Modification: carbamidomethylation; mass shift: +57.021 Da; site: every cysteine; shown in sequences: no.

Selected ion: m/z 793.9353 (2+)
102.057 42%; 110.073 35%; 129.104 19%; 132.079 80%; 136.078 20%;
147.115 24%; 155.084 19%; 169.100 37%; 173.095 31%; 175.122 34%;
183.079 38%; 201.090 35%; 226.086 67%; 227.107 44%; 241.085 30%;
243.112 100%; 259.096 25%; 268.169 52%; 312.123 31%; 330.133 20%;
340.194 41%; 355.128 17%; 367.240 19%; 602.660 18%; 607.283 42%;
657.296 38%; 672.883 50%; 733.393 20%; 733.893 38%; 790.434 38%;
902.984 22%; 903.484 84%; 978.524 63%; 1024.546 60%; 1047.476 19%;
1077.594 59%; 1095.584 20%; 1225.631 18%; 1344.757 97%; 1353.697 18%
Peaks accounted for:
147.115 → y1
790.434 → y7
978.524 → y9
1077.594 → y10
1344.757 → y13
672.883 → y13²⁺
243.112 → b2
129.104 → y1-H2O
226.086 → b2-NH3
268.169 → internal PAV
367.240 → internal PAVV
102.057 → E immonium
Matches:
* NQPAVVSTENVTLSK (fairly high)
Mods: none | Precursor error: +15.7 ppm | Share of listed intensity explained: 40% | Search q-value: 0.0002 | Measured neutral mass: 1585.856 Da

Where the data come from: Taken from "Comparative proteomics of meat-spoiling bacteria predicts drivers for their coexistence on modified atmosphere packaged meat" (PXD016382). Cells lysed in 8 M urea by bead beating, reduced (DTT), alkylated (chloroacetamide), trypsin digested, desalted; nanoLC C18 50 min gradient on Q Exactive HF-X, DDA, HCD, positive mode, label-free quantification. Sample details: material: bacterial cells; medium: meat simulation medium; time: exponential growth phase. The protease here was trypsin. The instrument in this experiment was Q Exactive HF-X; ions were fragmented by HCD.